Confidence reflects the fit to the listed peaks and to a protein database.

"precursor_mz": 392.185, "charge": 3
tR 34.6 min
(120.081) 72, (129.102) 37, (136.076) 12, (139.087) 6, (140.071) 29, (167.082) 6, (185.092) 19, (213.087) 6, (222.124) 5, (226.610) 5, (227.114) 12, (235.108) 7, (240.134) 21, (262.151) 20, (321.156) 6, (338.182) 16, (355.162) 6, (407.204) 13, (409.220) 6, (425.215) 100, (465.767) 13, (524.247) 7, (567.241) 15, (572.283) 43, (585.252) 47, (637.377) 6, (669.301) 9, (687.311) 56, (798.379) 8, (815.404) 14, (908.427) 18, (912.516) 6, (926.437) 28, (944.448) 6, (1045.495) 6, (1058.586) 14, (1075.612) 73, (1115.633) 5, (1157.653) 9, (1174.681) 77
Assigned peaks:
y2	338.182
y3	425.215
y4	572.283
y5	687.311
y6	815.404
y7	944.448
y8	1045.495
y2-NH3	321.156
y3-H2O	407.204
y5-H2O	669.301
y6-NH3	798.379
y7-H2O	926.437
b2-H2O	213.087
b5-H2O	585.252
int(FS)	235.108
immonium F	120.081
immonium Y	136.076
Top hit: ETEKDFSRY
Conf.: very high
Other possibilities: none
Chemical formula: C51H75N13O19 | Backbone bonds with an ion: 7 of 8 | Source protein: RNA helicase aquarius (AQR, O60306) | Residues: 887-895 | Organism: Homo sapiens | Order taken from the database: R8-Y9

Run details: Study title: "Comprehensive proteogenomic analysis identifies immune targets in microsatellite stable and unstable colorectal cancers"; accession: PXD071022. This one is from Homo sapiens. The sample: material: primary tumor tissue (colon); clinical group: colorectal adenocarcinoma; extract: HLA class I peptides (W6/32 immunoprecipitation). Proteolytic digestion was not part of the sample preparation. Which instrument? Orbitrap Ascend.